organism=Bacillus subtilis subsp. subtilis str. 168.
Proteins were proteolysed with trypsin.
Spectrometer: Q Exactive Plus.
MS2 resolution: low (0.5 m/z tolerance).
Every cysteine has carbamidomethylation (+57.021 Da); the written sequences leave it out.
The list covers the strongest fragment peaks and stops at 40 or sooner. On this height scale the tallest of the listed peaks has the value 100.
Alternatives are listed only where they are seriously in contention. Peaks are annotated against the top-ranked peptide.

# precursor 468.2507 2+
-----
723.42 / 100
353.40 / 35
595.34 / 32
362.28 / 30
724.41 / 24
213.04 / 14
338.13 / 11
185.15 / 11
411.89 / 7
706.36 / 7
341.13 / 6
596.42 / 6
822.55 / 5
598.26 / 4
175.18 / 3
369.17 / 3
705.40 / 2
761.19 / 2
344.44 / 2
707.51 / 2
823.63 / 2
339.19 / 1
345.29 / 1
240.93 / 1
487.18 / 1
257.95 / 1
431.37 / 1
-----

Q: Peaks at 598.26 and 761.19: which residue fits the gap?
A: Difference 162.93, in line with tyrosine (Y) (residue mass 163.06).

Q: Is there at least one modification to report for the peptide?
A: No, none.

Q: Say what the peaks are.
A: 175.18 is y1 +R, 338.13 is y2 +Y, 595.34 is y4 +EQ, 723.42 is y5 +Q, 362.28 is y5^2, 822.55 is y6 +V, 411.89 is y6^2, 213.04 is b2 +IV, 341.13 is b3 +Q, 598.26 is b5 +EQ, 761.19 is b6 +Y, 705.40 is y5-H2O, 706.36 is y5-NH3, 353.40 is y5-H2O^2, 185.15 is a2, 596.42 is y4+i, 707.51 is y5-NH3+i, 724.41 is y5+i, 823.63 is y6+i

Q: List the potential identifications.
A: IVQEQYR
Match probability: 99%

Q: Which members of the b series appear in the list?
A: b2, b3, b5 and b6.

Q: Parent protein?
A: Ribosome-associated protein quality control protein P2 (rqcP2, P71020), residues 25 to 31.